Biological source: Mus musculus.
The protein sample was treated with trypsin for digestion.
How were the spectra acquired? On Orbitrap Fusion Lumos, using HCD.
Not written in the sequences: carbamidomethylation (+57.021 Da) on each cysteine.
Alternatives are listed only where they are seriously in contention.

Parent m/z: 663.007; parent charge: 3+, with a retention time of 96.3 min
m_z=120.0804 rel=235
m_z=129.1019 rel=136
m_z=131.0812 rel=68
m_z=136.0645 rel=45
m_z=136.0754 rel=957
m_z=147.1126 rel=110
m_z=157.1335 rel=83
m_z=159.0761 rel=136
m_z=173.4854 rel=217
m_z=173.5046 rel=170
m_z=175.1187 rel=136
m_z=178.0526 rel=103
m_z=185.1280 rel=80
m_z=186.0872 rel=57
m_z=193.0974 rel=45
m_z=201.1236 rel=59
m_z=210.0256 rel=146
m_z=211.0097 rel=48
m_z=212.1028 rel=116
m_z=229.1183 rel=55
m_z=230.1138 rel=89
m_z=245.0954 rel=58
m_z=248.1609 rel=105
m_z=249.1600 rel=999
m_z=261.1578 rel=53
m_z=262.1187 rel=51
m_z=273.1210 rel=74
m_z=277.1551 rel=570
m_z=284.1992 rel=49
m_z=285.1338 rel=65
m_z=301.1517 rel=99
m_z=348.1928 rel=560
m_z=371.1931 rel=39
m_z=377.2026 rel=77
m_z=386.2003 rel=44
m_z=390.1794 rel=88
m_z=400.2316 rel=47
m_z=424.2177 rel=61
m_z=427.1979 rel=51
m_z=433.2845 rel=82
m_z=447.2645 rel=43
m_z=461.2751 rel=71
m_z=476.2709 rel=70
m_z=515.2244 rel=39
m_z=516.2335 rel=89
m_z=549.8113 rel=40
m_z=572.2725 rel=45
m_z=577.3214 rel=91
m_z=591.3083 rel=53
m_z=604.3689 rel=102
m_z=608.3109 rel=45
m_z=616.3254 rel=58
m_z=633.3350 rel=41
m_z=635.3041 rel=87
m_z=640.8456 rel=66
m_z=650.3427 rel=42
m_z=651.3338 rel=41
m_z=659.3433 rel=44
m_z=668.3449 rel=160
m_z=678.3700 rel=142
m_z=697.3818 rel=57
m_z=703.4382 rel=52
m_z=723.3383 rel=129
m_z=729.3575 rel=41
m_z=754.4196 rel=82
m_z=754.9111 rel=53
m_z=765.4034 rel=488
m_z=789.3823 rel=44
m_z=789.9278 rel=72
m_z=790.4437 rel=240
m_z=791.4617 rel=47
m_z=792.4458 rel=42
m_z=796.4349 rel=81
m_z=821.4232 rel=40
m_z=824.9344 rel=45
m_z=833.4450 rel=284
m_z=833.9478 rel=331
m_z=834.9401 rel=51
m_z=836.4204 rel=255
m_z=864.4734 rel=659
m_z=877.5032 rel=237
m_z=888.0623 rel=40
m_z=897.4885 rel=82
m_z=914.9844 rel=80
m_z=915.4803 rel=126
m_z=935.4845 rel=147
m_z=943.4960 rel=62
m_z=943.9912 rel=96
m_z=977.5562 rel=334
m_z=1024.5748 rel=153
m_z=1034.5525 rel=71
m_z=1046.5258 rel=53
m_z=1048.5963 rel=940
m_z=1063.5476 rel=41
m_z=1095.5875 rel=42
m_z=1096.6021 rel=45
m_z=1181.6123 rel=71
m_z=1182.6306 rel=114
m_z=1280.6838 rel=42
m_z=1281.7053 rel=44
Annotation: 136.0754 -> imm Y; 833.9478 -> y15++ 13C; 833.4450 -> y15++; 120.0804 -> imm F; 668.3449 -> y6; 129.1019 -> y1-H2O; 159.0761 -> b2; 915.4803 -> y16++ 13C; 147.1126 -> y1; 943.9912 -> y17++ 13C; 897.4885 -> y8; 754.4196 -> y13++; 796.4349 -> y7; 914.9844 -> y16++; 273.1210 -> int SAN; 789.9278 -> y14++; 1181.6123 -> y10; 1034.5525 -> y9; 131.0812 -> y3++; 640.8456 -> y11++; 943.4960 -> y17++; 424.2177 -> y4; 697.3818 -> y12++; 261.1578 -> y3; 591.3083 -> y10++; 824.9344 -> y15-NH3++; 789.3823 -> b8-NH3; 1280.6838 -> y11; 651.3338 -> b12-H2O++
Possible identities: {"TGYSANIVFHTKPFYGGK": "99%"}
Mods: none
Theoretical neutral mass: 1985.9999 Da
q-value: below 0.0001
Organism: Mus musculus
Measured neutral mass: 1985.999 Da
Residues the ladder does not order: P13-F14
Another precursor seems to contribute: ASAAFSSVGSVITK (2+), giving 230.1138 -> b3; 248.1609 -> y2; 301.1517 -> b4; 604.3689 -> y6; 703.4382 -> y7; 877.5032 -> y9; 1024.5748 -> y10